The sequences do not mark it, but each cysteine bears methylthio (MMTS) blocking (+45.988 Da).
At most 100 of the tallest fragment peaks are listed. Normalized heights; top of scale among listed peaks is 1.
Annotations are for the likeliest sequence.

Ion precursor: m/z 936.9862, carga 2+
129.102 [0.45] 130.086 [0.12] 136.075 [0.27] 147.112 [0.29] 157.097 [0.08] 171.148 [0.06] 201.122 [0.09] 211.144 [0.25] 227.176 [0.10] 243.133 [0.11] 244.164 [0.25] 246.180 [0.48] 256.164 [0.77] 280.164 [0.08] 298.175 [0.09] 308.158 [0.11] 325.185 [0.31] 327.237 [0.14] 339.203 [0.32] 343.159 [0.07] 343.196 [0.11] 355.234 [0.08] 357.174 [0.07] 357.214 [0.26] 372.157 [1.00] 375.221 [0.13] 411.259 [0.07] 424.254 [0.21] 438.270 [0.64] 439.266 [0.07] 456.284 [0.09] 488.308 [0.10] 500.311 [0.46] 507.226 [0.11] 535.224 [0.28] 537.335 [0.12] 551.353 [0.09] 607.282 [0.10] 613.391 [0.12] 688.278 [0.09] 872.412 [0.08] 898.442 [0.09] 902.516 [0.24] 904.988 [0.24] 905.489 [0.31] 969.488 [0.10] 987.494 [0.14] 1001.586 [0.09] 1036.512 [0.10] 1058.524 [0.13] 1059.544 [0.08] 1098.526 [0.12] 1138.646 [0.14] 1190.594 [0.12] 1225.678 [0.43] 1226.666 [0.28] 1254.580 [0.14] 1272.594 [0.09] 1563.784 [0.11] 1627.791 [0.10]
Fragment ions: 129.102: y1-H2O, 130.086: y1-NH3, 136.075: immonium Y, 147.112: y1, 246.180: y2, 308.158: b3-CH4SO, 357.214: y3-H2O, 372.157: b3, 375.221: y3, 488.308: y4, 507.226: a4, 535.224: b4, 902.516: y8, 904.988: precursor-CH4SO²⁺, 905.489: precursor-CH4SO²⁺+i, 1001.586: y9, 1036.512: b9-CH4SO, 1138.646: y10, 1225.678: y11, 1254.580: b11-H2O, 1272.594: b11, 1627.791: b14
Best candidate: (pyro)-QLM(ox)YLSHVEATILEVK
Posterior probability: 0.90
Modified residues: cyclisation to pyroglutamate on the N-terminus and oxidation on M3
Molecular formula: C85H137N19O26S
Bond coverage: 11 of 15
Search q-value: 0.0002
Protein: Eukaryotic translation initiation factor 5B (FUN12, P39730)
Taxon: Saccharomyces cerevisiae
Order not shown by the fragments: Q1-M3, E9-T11

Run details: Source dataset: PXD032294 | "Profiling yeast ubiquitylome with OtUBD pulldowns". Origin (species): Saccharomyces cerevisiae. The sample: material: whole cell lysate, affinity pulldown eluate; medium: YPD; time: mid-exponential phase. The peptides come from proteins digested with trypsin. Instrument: Q Exactive.